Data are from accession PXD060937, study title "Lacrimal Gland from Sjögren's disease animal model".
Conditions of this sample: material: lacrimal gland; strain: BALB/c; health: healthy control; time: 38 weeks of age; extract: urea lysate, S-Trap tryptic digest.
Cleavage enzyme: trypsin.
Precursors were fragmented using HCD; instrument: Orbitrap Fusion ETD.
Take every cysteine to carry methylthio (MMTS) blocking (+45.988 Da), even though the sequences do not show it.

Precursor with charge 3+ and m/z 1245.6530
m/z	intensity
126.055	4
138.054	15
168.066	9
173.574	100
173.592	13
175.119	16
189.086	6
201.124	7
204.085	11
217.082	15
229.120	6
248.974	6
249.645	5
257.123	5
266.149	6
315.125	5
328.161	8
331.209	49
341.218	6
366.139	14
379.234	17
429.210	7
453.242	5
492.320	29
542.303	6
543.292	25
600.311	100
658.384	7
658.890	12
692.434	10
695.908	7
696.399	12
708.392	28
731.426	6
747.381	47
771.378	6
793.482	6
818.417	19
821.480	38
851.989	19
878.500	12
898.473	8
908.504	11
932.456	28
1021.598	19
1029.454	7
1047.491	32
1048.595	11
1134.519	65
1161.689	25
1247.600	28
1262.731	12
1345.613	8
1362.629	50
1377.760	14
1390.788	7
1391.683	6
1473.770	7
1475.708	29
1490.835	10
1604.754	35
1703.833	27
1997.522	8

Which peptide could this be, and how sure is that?
- SEIPPALISLGEGLITAGAQLVELDLSDNAFGPDGVR [0.99]

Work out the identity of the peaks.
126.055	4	?
138.054	15	?
168.066	9	?
173.574	100	?
173.592	13	?
175.119	16	y1
189.086	6	a2
201.124	7	int. IS
204.085	11	?
217.082	15	b2
229.120	6	int. VE
248.974	6	?
249.645	5	?
257.123	5	int. GAQ
266.149	6	int. PPA
315.125	5	?
328.161	8	int. AGAQ
331.209	49	y3
341.218	6	int. QLV
366.139	14	?
379.234	17	int. IPPA
429.210	7	y4-17
453.242	5	?
492.320	29	int. PPALI
542.303	6	?
543.292	25	y5
600.311	100	y6
658.384	7	?
658.890	12	?
692.434	10	?
695.908	7	?
696.399	12	?
708.392	28	b7
731.426	6	?
747.381	47	y7
771.378	6	?
793.482	6	a8
818.417	19	y8
821.480	38	b8
851.989	19	?
878.500	12	?
898.473	8	?
908.504	11	b9
932.456	28	y9
1021.598	19	b10
1029.454	7	?
1047.491	32	y10
1048.595	11	?
1134.519	65	y11
1161.689	25	?
1247.600	28	y12
1262.731	12	?
1345.613	8	y13-17
1362.629	50	y13
1377.760	14	b14
1390.788	7	?
1391.683	6	?
1473.770	7	?
1475.708	29	y14
1490.835	10	b15
1604.754	35	y15
1703.833	27	y16
1997.522	8	?

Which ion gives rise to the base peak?
The peak at m/z 600.311 is the ion y6, which here means the last 6 residues (GPDGVR), charge 1+.